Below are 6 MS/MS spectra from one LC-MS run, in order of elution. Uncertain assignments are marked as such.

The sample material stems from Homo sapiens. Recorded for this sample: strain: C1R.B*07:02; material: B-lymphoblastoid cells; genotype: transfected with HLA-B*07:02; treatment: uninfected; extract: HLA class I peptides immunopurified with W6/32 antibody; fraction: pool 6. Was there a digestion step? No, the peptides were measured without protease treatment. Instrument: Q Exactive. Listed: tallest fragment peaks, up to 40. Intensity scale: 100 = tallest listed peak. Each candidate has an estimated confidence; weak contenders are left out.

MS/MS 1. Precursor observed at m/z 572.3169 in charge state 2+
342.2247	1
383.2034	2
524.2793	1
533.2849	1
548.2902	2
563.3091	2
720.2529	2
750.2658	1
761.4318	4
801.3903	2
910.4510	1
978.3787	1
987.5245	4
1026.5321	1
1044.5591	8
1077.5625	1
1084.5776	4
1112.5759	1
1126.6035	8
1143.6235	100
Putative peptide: RPEPRFGSVV
Assignment confidence: 85%
Chemical formula: C51H82N16O14; Intensity explained: 77%
Assignments: 761.43 (y(7)); 987.52 (y(9)); 383.20 (b(3)); 1026.53 (b(9)); 910.45 (b(8)-NH3); 563.31 (p-H2O++); 1143.62 (p)

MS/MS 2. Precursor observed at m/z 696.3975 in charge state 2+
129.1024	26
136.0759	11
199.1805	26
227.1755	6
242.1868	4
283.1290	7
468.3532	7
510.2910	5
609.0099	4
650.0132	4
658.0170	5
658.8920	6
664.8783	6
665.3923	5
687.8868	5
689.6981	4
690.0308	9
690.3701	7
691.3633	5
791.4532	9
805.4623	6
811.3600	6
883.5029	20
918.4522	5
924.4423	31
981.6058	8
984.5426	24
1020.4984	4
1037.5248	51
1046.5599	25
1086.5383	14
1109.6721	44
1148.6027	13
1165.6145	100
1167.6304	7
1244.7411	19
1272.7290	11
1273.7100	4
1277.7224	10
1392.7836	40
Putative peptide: IIKIIRDEQYT
Assignment confidence: 98%
Chemical formula: C63H106N16O19; Intensity explained: 59%
Assignments: 283.13 (y(2)); 811.36 (y(6)); 924.44 (y(7)); 1037.52 (y(8)); 1165.61 (y(9)); 227.18 (b(2)); 468.35 (b(4)); 981.61 (b(8)); 1109.67 (b(9)); 1272.73 (b(10)); 1020.50 (y(8)-NH3); 1148.60 (y(9)-NH3); 199.18 (a(2)); 1244.74 (a(10)); 687.89 (p-NH3++); 242.19 (internal-IK); 136.08 (imm(Y))

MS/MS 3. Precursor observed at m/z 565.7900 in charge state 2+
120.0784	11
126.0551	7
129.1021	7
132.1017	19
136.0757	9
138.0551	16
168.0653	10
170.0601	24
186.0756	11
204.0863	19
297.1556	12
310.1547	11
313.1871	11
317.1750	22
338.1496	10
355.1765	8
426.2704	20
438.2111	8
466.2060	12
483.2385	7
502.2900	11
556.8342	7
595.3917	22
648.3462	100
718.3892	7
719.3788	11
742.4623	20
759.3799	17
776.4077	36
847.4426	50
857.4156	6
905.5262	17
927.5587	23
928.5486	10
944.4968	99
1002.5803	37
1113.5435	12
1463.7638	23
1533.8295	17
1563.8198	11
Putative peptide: WPAQPQRTF
Assignment confidence: 98%
Chemical formula: C53H75N15O13; Intensity explained: 45%
Assignments: 648.35 (y(5)); 776.41 (y(6)); 847.44 (y(7)); 944.50 (y(8)); 355.18 (b(3)); 483.24 (b(4)); 759.38 (y(6)-NH3); 466.21 (b(4)-NH3); 297.16 (internal-PAQ); 120.08 (imm(F))

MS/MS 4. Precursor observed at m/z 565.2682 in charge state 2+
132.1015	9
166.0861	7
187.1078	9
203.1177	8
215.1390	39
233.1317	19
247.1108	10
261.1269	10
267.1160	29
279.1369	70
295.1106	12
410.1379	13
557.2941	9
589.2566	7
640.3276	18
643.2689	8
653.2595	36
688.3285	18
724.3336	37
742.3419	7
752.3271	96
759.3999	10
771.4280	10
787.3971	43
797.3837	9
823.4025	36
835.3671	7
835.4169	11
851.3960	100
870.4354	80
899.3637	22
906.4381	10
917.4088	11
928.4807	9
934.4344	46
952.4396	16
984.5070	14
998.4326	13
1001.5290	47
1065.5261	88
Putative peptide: M[Oxidation]FDKDMTIL
Assignment confidence: 60%
Assignments: 132.10 (y(1)); 835.42 (y(7)); 295.11 (b(2)); 410.14 (b(3)); 653.26 (b(5)); 998.43 (b(8)); 589.26 (b(5)-CH4SO); 934.43 (b(8)-CH4SO); 267.12 (a(2))

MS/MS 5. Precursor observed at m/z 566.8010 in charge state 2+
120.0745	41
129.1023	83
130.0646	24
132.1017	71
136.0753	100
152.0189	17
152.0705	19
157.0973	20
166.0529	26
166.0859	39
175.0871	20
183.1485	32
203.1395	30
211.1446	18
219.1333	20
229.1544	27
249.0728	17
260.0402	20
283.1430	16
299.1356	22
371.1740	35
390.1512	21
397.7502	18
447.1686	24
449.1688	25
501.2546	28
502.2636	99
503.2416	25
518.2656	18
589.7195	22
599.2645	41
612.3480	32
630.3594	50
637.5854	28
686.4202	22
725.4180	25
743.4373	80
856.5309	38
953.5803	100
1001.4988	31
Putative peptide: unidentified

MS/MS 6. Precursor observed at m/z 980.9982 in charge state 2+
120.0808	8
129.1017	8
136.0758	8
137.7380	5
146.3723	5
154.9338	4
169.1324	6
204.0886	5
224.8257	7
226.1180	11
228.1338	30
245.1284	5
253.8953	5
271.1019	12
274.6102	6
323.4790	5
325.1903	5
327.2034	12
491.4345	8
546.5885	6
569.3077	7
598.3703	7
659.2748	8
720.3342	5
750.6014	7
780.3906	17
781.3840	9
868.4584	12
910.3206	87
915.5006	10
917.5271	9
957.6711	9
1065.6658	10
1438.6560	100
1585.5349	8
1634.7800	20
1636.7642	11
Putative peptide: INVPVPQFGGGDPADIIHD
Assignment confidence: 90%
Chemical formula: C88H133N23O28; Intensity explained: 44%
Assignments: 271.10 (y(2)); 780.39 (y(7)); 1438.66 (y(14)); 1634.78 (y(16)); 228.13 (b(2)); 327.20 (b(3)); 226.12 (internal-PQ); 569.31 (internal-PVPQF); 120.08 (imm(F))